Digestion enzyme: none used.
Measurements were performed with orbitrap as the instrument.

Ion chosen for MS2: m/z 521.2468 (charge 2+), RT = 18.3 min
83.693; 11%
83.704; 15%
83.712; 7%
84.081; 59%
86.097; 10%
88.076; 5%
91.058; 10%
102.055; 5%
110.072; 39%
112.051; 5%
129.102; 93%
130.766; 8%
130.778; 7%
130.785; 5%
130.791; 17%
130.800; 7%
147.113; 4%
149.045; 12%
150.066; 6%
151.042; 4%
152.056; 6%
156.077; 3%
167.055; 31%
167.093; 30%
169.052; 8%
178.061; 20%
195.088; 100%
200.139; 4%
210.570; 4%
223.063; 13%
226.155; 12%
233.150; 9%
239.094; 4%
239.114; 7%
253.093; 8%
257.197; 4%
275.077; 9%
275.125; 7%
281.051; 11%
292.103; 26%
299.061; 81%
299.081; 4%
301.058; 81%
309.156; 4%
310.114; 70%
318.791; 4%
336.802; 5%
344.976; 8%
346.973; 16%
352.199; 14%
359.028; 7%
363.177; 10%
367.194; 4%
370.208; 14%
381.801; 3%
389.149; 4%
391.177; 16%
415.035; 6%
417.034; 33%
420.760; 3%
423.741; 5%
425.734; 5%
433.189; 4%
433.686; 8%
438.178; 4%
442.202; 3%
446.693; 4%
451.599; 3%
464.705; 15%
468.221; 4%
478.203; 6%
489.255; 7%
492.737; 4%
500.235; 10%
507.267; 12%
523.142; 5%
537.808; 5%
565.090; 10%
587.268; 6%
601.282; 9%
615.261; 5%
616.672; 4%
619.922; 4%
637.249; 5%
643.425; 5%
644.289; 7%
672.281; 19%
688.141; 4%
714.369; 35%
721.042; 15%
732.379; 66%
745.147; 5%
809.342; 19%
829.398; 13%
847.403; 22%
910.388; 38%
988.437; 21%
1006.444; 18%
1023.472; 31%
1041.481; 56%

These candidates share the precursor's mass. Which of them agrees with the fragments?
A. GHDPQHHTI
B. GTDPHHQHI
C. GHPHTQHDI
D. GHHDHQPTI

A

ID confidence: very high
Fragment assignments:
86.097,imm. L/I
110.072,imm. H
167.093,a2
195.088,b2
233.150,y2
292.103,b3-H2O
310.114,b3
352.199,y3-H2O
363.177,int(PQH)
370.208,y3
446.693,b8-H2O 2+
478.203,int(HDPQ)
489.255,y4-H2O
492.737,y8 2+
500.235,int(PQHH)
507.267,y4
601.282,int(PQHHT)
644.289,a6
672.281,b6
714.369,y6-H2O
732.379,y6
809.342,b7
829.398,y7-H2O
847.403,y7
910.388,b8
1041.481,p